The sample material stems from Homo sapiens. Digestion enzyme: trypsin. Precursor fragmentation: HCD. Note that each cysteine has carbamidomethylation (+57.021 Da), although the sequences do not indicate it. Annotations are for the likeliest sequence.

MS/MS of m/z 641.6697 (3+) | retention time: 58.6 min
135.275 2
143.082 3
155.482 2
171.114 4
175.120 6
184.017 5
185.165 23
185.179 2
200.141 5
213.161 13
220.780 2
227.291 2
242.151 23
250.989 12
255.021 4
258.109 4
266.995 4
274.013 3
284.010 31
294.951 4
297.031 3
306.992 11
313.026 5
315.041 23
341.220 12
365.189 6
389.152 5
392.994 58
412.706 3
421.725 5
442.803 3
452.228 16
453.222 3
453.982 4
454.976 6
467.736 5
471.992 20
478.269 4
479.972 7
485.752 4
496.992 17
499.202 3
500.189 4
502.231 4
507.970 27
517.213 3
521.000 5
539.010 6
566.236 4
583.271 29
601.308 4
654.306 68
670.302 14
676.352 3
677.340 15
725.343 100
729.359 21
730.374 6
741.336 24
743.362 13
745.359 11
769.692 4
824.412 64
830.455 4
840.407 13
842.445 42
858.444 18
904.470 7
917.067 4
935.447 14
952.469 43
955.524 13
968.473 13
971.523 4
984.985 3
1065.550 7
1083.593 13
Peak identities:
- 175.120: y1+
- 452.228: y3+
- 583.271: y4+
- 654.306: y5+
- 725.343: y6+
- 824.412: y7+
- 412.706: y7++
- 952.469: y8+
- 1065.550: y9+
- 213.161: b2+
- 341.220: b3+
- 745.359: b6+
- 858.444: b7+
- 971.523: b8+
- 935.447: y8-NH3+
- 185.165: a2+
- 143.082: int(AA)
- 171.114: int(VA)
- 242.151: int(LQ)
- 258.109: int(QE)
Match: VLQEM[Oxidation]QLLQVAAMNYR, 0.99
Mods: oxidation on M5 | Protein: Ral-GDS-related protein (RGL4, Q8IZJ4) | Location: 424-439 | Measured neutral mass: 1921.987 Da | Residues the ladder does not order: V1-L2, E4-Q6, N14-Y15